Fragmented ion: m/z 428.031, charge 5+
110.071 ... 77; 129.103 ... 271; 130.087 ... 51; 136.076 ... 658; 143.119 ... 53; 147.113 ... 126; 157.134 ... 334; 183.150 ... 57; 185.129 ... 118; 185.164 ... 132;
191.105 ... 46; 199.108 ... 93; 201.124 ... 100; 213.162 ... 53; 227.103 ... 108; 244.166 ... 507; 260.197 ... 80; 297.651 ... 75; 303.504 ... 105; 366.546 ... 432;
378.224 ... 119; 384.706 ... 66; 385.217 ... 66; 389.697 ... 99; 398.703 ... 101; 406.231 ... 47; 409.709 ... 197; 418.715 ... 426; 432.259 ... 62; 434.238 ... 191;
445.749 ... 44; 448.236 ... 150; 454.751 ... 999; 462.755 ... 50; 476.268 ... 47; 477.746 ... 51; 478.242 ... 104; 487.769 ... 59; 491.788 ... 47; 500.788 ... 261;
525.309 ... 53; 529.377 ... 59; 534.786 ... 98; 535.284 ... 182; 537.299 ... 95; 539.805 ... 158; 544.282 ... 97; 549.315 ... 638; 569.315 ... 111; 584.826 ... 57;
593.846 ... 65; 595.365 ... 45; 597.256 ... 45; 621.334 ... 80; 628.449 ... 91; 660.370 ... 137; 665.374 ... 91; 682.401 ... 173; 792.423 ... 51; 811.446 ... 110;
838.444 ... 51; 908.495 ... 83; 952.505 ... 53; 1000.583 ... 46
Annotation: 147.113 (y1), 432.259 (y3), 569.315 (y4), 682.401 (y5), 811.446 (y6), 406.231 (y6 2+), 908.495 (y7), 454.751 (y7 2+), 303.504 (y7 3+), 539.805 (y9 2+), 621.334 (y10 2+), 398.703 (b8 2+), 448.236 (b9 2+), 129.103 (y1-H2O), 130.087 (y1-NH3), 665.374 (y5-NH3), 445.749 (y7-H2O 2+), 389.697 (b8-H2O 2+), 534.786 (parent 4+), 110.071 (imm(H)), 136.076 (imm(Y))
Ranking:
- HSGKIDSAVYGLPELHREK - 0.99
Mods: none
Formula: C94H150N28O29
Calculated monoisotopic mass: 2135.1124 Da
Share of listed intensity explained: 40%
Bonds covered: 9 of 18
From protein: N-acetyl-gamma-glutamyl-phosphate reductase (argC, Q6M102)
Taxon: Methanococcus maripaludis

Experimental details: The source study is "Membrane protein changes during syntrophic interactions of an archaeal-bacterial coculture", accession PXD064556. Species listed for the study: Nitratidesulfovibrio vulgaris str. Hildenborough and Methanococcus maripaludis S2. Recorded for this sample: treatment: monoculture; material: whole cells; medium: CCMA medium, anaerobic, 37 °C; time: stationary phase. enzyme=trypsin. Note that the data were acquired on Orbitrap Exploris 480 with HCD fragmentation.